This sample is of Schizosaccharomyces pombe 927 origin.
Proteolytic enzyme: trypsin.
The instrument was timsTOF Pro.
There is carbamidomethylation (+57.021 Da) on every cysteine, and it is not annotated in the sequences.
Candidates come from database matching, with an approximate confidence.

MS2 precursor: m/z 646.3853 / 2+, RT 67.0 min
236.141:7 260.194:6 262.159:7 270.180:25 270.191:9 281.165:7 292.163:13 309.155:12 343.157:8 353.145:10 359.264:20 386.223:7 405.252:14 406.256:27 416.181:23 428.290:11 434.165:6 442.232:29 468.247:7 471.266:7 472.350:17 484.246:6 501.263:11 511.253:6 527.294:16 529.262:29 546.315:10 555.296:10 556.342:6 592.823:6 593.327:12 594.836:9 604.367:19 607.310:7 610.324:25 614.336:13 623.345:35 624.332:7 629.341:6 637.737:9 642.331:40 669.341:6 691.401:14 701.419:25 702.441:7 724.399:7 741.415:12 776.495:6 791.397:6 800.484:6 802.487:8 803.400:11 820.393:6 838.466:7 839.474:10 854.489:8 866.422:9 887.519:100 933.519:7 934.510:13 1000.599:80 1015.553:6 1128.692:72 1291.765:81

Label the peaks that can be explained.
m/z 260.194: y2 +IK
m/z 359.264: y3 +V
m/z 472.350: y4 +L
m/z 701.419: y6 +ND
m/z 800.484: y7 +V
m/z 887.519: y8 +S
m/z 1000.599: y9 +L
m/z 1128.692: y10 +K
m/z 292.163: b2 +YK
m/z 405.252: b3 +L
m/z 933.519: b8
m/z 556.342: y10-17^2
m/z 803.400: b7-17
m/z 1015.553: b9-17
m/z 1291.765: prec

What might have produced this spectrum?
#1 YKLSVNDLVIK (prob. 0.99)

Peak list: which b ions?
b2, b3 and b8.

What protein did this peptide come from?
Dihydrolipoyllysine-residue acetyltransferase component of pyruvate dehydrogenase complex, mitochondrial (lat1, O59816), residues 307 to 317.